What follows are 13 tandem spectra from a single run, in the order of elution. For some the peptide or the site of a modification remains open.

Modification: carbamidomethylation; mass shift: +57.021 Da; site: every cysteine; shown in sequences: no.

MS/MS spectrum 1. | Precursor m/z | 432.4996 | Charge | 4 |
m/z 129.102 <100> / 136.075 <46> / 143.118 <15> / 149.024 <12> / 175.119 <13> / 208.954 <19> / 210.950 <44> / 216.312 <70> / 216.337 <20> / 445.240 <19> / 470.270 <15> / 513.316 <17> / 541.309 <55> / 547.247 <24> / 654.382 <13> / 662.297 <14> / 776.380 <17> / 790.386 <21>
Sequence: AIREALAVLKEQEEK [0.90]
Bond coverage: 5 of 14 | From protein: Septation ring formation regulator EzrA (ezrA, Q8DTQ3) | Order taken from the database: A1-E4, A7-L9, E11-K15
Peak annotations: 129.102 -> y1-H2O; 541.309 -> b5; 790.386 -> y6; 513.316 -> a5; 470.270 -> b4; 662.297 -> y5; 654.382 -> b6

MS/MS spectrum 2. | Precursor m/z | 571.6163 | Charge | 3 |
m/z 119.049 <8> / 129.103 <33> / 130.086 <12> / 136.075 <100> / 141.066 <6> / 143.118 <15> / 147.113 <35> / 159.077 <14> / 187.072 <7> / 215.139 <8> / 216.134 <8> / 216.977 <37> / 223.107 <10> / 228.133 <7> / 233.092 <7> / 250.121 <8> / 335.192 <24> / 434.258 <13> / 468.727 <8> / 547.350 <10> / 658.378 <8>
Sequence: GEGTTIDGGSYQLVTSK [0.90]
Bond coverage: 5 of 16 | From protein: Biofilm regulatory protein A (brpA, Q8DVR0) | Order taken from the database: G1-E2, G3-Q12, T15-S16
Peak annotations: 136.075 -> Imm-Y; 147.113 -> y1; 129.103 -> y1-H2O; 335.192 -> y3; 159.077 -> a2; 434.258 -> y4; 130.086 -> y1-NH3; 547.350 -> y5; 658.378 -> y6-NH3; 216.134 -> y2-H2O; 215.139 -> int TI; 187.072 -> b2

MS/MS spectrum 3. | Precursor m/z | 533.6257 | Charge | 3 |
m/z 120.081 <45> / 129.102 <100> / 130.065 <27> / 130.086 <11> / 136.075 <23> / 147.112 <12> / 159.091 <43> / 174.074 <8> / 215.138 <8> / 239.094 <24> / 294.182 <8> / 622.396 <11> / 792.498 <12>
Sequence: KFEDWTGIKVTFK [0.90]
Bond coverage: 4 of 12 | From protein: Penicillin-binding protein PBP2X (pbp2x, A0AAX1K0V7) | Order taken from the database: K1-T6, G7-I8, K9-T11
Peak annotations: 129.102 -> y1-H2O; 120.081 -> Imm-F; 159.091 -> Imm-W; 147.112 -> y1; 792.498 -> y7; 130.086 -> y1-NH3; 622.396 -> y5; 294.182 -> y2

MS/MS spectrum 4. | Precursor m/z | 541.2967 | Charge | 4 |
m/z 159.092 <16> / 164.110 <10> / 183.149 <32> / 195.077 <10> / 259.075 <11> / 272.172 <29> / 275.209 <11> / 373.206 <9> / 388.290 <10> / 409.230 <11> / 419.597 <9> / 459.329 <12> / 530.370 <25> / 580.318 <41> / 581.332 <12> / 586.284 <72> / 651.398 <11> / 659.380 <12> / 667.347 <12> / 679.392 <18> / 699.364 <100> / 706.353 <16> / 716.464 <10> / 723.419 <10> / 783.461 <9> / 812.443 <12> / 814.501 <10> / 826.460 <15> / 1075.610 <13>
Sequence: KGSSPELIQM(ox)FNNGLAALKK [0.90]
Bond coverage: 9 of 19 | From protein: ABC transporter substrate-binding protein/permease (IGS65_004085, A0AAX1K5A2) | Order taken from the database: K1-E6, Q9-M10, F11-N12, N13-L15
Peak annotations: 699.364 -> b7; 586.284 -> b6; 272.172 -> y8³⁺; 530.370 -> y5; 1075.610 -> y10; 812.443 -> b8; 667.347 -> y12-NH3²⁺; 459.329 -> y4; 275.209 -> y2; 388.290 -> y3; 814.501 -> y8

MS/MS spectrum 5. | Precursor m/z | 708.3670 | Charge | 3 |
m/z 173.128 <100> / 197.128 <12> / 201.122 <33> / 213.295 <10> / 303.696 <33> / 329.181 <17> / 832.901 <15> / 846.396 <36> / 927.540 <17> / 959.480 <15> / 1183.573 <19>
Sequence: SLQIQQEISHLNSQINDR [0.90]
Bond coverage: 5 of 17 | From protein: Cell division protein FtsL (ftsL, A0AAX1K1A6) | Order taken from the database: S1-L2, I4-I8, S9-H10, N12-R18
Peak annotations: 173.128 -> a2; 846.396 -> y7; 201.122 -> b2; 1183.573 -> y10; 329.181 -> b3; 832.901 -> y14-NH3²⁺; 959.480 -> y8

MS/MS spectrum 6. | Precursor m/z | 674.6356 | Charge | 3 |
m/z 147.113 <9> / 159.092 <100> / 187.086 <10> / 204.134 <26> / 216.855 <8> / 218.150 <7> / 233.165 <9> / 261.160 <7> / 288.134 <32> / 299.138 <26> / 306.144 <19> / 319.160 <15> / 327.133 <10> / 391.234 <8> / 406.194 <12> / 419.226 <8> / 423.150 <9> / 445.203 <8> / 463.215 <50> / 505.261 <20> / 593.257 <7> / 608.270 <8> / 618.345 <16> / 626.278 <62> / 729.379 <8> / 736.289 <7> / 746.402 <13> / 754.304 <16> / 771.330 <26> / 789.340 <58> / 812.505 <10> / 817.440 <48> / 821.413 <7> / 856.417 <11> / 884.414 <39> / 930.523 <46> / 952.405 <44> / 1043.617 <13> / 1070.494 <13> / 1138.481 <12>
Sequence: KYDYSNIWYYYGSDGK [0.99]
Bond coverage: 10 of 15 | Order taken from the database: K1-N6
Peak annotations: 159.092 -> Imm-W; 626.278 -> y6; 789.340 -> y7; 463.215 -> y5; 952.405 -> y8; 884.414 -> b7; 771.330 -> b6; 204.134 -> y2; 299.138 -> int YY-CO; 754.304 -> b6-NH3; 319.160 -> y3; 1070.494 -> b8; 1138.481 -> y9; 406.194 -> y4; 856.417 -> a7; 327.133 -> int YY; 423.150 -> int YGSD; 147.113 -> y1; 608.270 -> y6-H2O; 445.203 -> y5-H2O

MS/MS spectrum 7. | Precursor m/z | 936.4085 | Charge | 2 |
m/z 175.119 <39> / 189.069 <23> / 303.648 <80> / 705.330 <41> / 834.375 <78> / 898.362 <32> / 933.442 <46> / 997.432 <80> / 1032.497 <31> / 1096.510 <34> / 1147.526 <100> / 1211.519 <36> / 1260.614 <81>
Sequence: GMETELDVVEGM(ox)QFDR [0.90]
Bond coverage: 6 of 15 | From protein: Chaperonin GroEL (groEL, Q8CWW6) | Order taken from the database: G1-M2, E3-L6, E10-D15
Peak annotations: 1147.526 -> y10-CH4SO; 1260.614 -> y11-CH4SO; 997.432 -> y8; 834.375 -> y7-CH4SO; 933.442 -> y8-CH4SO; 705.330 -> y6-CH4SO; 175.119 -> y1; 1211.519 -> y10; 1096.510 -> y9; 898.362 -> y7; 189.069 -> b2

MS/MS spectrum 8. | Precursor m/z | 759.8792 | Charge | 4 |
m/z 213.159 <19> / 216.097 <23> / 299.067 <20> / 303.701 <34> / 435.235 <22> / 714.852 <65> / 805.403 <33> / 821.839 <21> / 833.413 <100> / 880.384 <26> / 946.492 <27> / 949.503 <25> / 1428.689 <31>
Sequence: RFIETGEITNSVNFPNMHQTLTAPYR [0.60]
Peak annotations: 833.413 -> b7; 714.852 -> y12²⁺; 1428.689 -> y12; 946.492 -> b8; 949.503 -> y8; 216.097 -> int TN; 435.235 -> y3

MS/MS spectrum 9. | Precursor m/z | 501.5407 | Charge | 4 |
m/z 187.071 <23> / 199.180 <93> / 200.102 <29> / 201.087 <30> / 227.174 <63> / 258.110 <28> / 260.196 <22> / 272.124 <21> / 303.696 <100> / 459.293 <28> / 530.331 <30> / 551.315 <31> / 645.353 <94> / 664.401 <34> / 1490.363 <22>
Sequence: LIAEALLKYETLDAAQIK [0.90]
Bond coverage: 5 of 17 | From protein: ATP-dependent zinc metalloprotease FtsH (ftsH, A0AAX1K1F0) | Order taken from the database: A3-L12, A15-Q16, I17-K18
Peak annotations: 645.353 -> y6; 199.180 -> a2; 227.174 -> b2; 201.087 -> int AE; 530.331 -> y5; 200.102 -> int AQ; 459.293 -> y4; 258.110 -> int DAA; 187.071 -> int DA; 260.196 -> y2; 272.124 -> int AEA

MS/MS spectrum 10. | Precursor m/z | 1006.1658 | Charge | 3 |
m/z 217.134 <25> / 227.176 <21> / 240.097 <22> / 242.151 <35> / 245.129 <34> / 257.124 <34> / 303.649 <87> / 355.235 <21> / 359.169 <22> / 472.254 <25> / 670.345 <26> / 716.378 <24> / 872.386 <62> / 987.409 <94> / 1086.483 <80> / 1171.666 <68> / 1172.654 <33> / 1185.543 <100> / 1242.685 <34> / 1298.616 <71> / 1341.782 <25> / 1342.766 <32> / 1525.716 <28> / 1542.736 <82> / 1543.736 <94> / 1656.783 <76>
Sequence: LIQQYENMNLINPFIVVDTNHDNSGK [0.90]
Bond coverage: 9 of 25 | From protein: Phospho-2-dehydro-3-deoxyheptonate aldolase (IGS65_009270, A0AAX1K274) | Order taken from the database: Q4-I11, P13-F14, T19-K26
Peak annotations: 1185.543 -> y11; 987.409 -> y9; 1543.736 -> y14 isotope; 1542.736 -> y14; 1086.483 -> y10; 1656.783 -> y15; 1298.616 -> y12; 872.386 -> y8; 242.151 -> int IQ; 245.129 -> int PF; 257.124 -> int QQ; 1525.716 -> y14-NH3; 472.254 -> int MNLI; 217.134 -> int PF-CO; 359.169 -> int NPF; 227.176 -> b2; 355.235 -> b3

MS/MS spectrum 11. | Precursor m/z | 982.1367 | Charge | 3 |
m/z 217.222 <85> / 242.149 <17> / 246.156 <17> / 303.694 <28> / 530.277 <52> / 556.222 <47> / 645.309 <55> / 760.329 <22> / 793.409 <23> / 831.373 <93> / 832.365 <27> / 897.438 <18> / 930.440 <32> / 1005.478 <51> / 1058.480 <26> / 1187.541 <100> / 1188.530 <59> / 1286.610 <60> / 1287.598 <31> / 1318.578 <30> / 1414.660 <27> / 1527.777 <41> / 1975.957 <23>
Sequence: FGLDTQTPDDIDVIQVEQVADDFHAR [0.90]
Bond coverage: 10 of 25 | From protein: tRNA pseudouridine synthase A (truA, Q8DWH1) | Order taken from the database: F1-D12, V13-I14, E17-Q18, F23-H24, A25-R26
Peak annotations: 1187.541 -> y10; 831.373 -> y7; 1286.610 -> y11; 645.309 -> y5; 530.277 -> y4; 556.222 -> int PDDID; 930.440 -> y8; 1318.578 -> b12; 1414.660 -> y12; 760.329 -> y6; 246.156 -> y2; 242.149 -> int IQ

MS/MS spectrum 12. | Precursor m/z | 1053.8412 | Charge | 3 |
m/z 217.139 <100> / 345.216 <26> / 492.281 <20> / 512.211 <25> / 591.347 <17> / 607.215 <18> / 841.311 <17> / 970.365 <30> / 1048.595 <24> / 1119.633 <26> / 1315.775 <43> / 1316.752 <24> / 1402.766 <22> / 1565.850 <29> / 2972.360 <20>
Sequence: M(ox)M(ox)GDGFAVEPENGNIYSPVAGLVTSVFPTK [0.90]
Bond coverage: 10 of 29 | Order taken from the database: M1-V8, P10-I15, P18-V19, G21-S25, P28-K30
Peak annotations: 1315.775 -> y13; 970.365 -> b9; 1565.850 -> y15; 345.216 -> y3; 1119.633 -> y11; 512.211 -> int PENGN; 1048.595 -> y10; 1402.766 -> y14; 492.281 -> y4; 607.215 -> b6-CH4SO; 841.311 -> b8; 591.347 -> y5

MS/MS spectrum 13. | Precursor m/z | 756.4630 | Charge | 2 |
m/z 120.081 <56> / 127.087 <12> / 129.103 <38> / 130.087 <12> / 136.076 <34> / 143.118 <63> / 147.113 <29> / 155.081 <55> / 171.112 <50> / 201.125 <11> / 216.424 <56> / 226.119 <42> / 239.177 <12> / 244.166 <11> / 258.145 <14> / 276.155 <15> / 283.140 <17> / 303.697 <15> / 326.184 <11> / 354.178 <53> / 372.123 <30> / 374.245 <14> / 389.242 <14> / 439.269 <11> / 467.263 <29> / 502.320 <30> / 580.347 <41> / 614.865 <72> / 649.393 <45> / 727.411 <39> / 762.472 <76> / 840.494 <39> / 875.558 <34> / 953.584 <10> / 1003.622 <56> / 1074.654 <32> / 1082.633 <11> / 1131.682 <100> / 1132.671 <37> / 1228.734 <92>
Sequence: GLLPGAGAILFLLEK [0.99]
Bond coverage: 12 of 14 | From protein: TIGR01457 family HAD-type hydrolase (IGS65_001570, A0AAX1K330) | Order taken from the database: G1-L2, G7-A8
Peak annotations: 1131.682 -> y11; 1228.734 -> y12; 762.472 -> y6; 614.865 -> y12²⁺; 143.118 -> a2; 1003.622 -> y9; 120.081 -> Imm-F; 155.081 -> int PG; 354.178 -> int PGAGA; 171.112 -> b2; 649.393 -> y5; 226.119 -> int PGA; 129.103 -> y1-H2O; 875.558 -> y7; 1074.654 -> y10; 502.320 -> y4; 467.263 -> int PGAGAI; 147.113 -> y1; 283.140 -> int PGAG; 276.155 -> y2; 374.245 -> int ILF; 258.145 -> y2-H2O; 389.242 -> y3; 127.087 -> int PG-CO; 130.087 -> y1-NH3

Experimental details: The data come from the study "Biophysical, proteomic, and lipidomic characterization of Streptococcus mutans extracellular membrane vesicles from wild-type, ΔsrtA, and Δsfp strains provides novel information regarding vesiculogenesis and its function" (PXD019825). Organism: Streptococcus mutans serotype C. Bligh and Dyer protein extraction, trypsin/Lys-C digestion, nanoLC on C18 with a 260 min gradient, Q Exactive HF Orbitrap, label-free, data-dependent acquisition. The sample: material: cytoplasmic membrane; medium: Terleckyj defined medium; genotype: sfp deletion. Cleavage enzyme: trypsin. Analysis was carried out on Q Exactive HF.